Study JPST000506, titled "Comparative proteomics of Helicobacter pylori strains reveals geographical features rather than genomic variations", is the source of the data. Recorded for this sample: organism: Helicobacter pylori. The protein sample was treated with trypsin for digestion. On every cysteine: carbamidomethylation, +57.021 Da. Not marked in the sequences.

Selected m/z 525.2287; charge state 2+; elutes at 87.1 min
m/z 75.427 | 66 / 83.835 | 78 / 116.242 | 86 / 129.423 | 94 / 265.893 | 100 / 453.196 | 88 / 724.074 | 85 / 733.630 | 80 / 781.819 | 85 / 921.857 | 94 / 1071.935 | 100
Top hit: NPDNGVMM(+15.99)R, 40%; else NPDNGVM(+15.99)MR, 20%
Localization is not certain.
Fragment annotation for the first candidate: 453.196 = y3